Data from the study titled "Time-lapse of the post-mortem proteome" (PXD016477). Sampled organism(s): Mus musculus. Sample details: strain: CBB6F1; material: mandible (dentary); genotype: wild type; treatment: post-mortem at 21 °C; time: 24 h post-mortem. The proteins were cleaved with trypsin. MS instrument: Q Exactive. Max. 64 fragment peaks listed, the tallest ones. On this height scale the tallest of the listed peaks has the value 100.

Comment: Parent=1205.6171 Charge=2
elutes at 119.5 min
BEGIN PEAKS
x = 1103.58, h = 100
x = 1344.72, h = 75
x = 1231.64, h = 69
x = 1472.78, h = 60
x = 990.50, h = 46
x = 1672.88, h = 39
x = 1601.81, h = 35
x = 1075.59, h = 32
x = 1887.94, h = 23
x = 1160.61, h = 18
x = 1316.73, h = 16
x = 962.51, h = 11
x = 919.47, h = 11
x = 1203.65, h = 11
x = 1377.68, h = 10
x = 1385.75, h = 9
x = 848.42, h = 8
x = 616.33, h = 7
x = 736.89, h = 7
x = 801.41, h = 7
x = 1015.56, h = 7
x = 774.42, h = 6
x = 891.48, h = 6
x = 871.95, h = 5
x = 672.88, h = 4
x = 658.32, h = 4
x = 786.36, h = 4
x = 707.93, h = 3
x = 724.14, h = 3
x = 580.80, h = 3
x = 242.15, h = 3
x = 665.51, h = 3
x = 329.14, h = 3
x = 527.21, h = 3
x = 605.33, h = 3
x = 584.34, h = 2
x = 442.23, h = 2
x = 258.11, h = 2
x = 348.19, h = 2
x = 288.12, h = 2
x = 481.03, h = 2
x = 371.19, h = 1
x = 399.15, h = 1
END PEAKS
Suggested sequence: TDLRFQSAAIGALQEASEAYLVG
Match confidence: 0.90
Runners-up: -
Modifications: none; Calculated mass: 2409.2176 Da; Intensity explained: 87%; Bond coverage: 10 of 22; Order not shown by the fragments: T1-S7, S17-G23
Identified fragments: b7 at 848.42; b8 at 919.47; b9 at 990.50; b10 at 1103.58; b11 at 1160.61; b11^2 at 580.80; b12 at 1231.64; b12^2 at 616.33; b13 at 1344.72; b13^2 at 672.88; b14 at 1472.78; b14^2 at 736.89; b15 at 1601.81; b15^2 at 801.41; b16 at 1672.88; b17-NH3^2 at 871.95; a9 at 962.51; a10 at 1075.59; a12 at 1203.65; a13 at 1316.73; internal LQ at 242.15; internal QE at 258.11; internal EAS at 288.12; internal QEA at 329.14; internal AYL at 348.19; internal LQE at 371.19; internal ALQE at 442.23